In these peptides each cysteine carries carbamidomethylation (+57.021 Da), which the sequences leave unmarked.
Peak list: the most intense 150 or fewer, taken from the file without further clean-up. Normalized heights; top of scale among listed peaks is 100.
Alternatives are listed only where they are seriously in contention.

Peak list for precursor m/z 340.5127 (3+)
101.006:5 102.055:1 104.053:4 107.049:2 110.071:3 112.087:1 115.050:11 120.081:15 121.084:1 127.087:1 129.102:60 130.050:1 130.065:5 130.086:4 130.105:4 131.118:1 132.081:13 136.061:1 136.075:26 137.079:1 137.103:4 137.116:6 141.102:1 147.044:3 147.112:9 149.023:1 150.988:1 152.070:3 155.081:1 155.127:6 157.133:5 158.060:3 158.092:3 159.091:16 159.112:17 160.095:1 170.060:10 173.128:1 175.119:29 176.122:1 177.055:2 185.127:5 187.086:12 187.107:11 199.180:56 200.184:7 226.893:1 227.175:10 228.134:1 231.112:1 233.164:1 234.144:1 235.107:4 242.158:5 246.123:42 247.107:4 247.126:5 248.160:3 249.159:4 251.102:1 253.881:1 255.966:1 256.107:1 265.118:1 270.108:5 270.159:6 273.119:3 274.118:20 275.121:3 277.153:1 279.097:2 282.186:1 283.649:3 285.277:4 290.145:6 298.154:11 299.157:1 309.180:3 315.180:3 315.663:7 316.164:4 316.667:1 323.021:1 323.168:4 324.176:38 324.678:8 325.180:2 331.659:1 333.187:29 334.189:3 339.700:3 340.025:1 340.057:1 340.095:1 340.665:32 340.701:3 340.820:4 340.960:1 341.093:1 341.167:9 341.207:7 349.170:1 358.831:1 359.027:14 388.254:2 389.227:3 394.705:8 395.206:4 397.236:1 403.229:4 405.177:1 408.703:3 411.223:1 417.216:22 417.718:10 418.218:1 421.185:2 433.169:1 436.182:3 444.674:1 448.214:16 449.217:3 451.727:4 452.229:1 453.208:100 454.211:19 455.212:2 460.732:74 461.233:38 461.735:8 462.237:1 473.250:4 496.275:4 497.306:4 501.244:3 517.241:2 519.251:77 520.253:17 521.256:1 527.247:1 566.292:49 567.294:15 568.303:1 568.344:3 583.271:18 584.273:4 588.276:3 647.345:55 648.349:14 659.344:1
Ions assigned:
- 175.119: y1
- 333.187: y3
- 448.214: y4
- 519.251: y5
- 647.345: y6
- 324.176: y6++
- 417.216: y7++
- 460.732: y8++
- 187.107: b2
- 158.092: y1-NH3
- 315.180: y3-H2O
- 501.244: y5-H2O
- 315.663: y6-NH3++
- 408.703: y7-NH3++
- 451.727: y8-H2O++
- 159.112: a2
- 473.250: internal SWKA
- 112.087: immonium R-NH3
- 159.091: immonium W
- 160.095: immonium W isotope
- 176.122: y1 isotope
- 316.164: y6-NH3++ isotope
- 316.667: y6-NH3++ 2nd isotope
- 324.678: y6++ isotope
- 325.180: y6++ 2nd isotope
- 334.189: y3 isotope
- 417.718: y7++ isotope
- 418.218: y7++ 2nd isotope
- 449.217: y4 isotope
- 452.229: y8-H2O++ isotope
- 461.233: y8++ isotope
- 461.735: y8++ 2nd isotope
- 462.237: y8++ 3rd isotope
- 520.253: y5 isotope
- 521.256: y5 2nd isotope
- 648.349: y6 isotope
Proposed peptide: VSWKADGTR
How sure: confident, 99%
Other possibilities: nothing close
Mods: none; Elemental formula: C44H70N14O14; Monoisotopic mass: 1018.5196 Da; Precursor mass error: -3.3 ppm; Bond coverage: 7 of 8; From protein: mRNA-capping enzyme (RNGTT, O60942); Protein's organism: Homo sapiens; Residues the ladder does not order: G7-T8

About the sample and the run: The sample under study is from Homo sapiens. Recorded for this sample: material: cells; strain: 143B.TK- and its rho0 derivative (mixed); method: SILAC labelling, Q Exactive; silac mix: rho0 cells versus parental 143B.TK- cells; fraction: pH 8. Digest: trypsin. The fragmentation method was HCD.